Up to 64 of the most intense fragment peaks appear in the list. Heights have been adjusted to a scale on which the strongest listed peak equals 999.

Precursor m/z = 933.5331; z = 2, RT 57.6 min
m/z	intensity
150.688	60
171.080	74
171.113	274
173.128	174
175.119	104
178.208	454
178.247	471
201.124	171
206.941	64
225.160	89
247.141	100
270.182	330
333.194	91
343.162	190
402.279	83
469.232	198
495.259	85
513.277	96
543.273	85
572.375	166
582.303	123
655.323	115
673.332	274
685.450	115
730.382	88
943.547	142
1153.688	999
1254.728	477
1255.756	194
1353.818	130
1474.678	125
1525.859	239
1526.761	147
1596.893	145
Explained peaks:
ion	m/z
y4+	402.28
y6+ +GL	572.38
y7+ +I	685.45
y9+ +EE	943.55
y11+ +PI	1153.69
y12+ +T	1254.73
y13+ +V	1353.82
y15+ +GD	1525.86
y16+ +A	1596.89
b2+ +GI	171.11
b3+ +V	270.18
b6-H2O+	495.26
internal VT-CO	173.13
internal VT	201.12
internal VAGD	343.16
internal PIEE	469.23
Peptide candidates:
  GIVAGDVTPIEEIGLVGVK, firm
Backbone bonds with an ion: 10 of 18; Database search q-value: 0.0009; Precursor neutral mass: 1865.052 Da; Order taken from the database: G1-I2, G5-D6, P9-I10, G14-L15, V16-K19

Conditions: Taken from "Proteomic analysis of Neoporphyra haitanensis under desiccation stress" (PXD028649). Organism: Pyropia haitanensis. The study asks how the intertidal red alga Neoporphyra haitanensis responds at the protein level to desiccation and rehydration cycling. Thalli were air-dried to set relative water contents and then rehydrated. These runs compare fully hydrated thalli with thalli dried to 5% relative water content, using label-free proteomics. Proteins were proteolysed with trypsin. Data were collected with HCD fragmentation on Orbitrap Fusion Lumos.